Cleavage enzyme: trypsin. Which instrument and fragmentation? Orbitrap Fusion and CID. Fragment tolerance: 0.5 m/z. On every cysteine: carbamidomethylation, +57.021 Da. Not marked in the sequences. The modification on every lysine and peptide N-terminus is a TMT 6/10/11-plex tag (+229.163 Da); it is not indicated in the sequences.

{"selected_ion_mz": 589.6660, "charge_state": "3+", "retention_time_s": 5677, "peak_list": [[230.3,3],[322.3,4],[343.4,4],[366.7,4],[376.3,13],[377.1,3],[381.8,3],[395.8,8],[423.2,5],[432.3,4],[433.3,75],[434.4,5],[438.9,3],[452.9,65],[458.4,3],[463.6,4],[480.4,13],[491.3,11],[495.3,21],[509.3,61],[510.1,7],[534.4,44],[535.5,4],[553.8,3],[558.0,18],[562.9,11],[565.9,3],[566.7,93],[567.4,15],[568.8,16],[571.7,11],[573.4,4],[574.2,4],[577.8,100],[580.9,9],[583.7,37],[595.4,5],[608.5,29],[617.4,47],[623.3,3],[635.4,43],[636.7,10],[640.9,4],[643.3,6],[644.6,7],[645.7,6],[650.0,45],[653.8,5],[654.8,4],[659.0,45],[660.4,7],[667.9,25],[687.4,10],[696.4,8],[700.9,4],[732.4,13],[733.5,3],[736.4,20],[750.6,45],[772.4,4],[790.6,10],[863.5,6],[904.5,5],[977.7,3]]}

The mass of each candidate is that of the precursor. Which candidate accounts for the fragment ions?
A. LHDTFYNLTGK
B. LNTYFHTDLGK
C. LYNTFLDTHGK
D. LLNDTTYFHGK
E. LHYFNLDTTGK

The answer is E, LHYFNLDTTGK.

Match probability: 99%
Fragment annotation: 566.7 b7(2+), 433.3 y2, 452.9 b5(2+), 509.3 b6(2+), 617.4 b8(2+), 750.6 y5, 659.0 b9-H2O(2+), 534.4 y3, 635.4 y4, 583.7 p-H2O(3+), 608.5 b8-H2O(2+), 667.9 b9(2+), 558.0 b7-H2O(2+), 376.3 y1, 480.4 b2, 562.9 y8(2+), 687.4 b10-H2O(2+), 790.6 b4, 395.8 b4(2+), 696.4 b10(2+), 643.3 b3, 863.5 y6, 904.5 b5, 434.4 y2 13C, 343.4 b1, 432.3 y6(2+), 772.4 b4-H2O, 535.5 y3 13C, 322.3 b3(2+), 377.1 y1 13C, 977.7 y7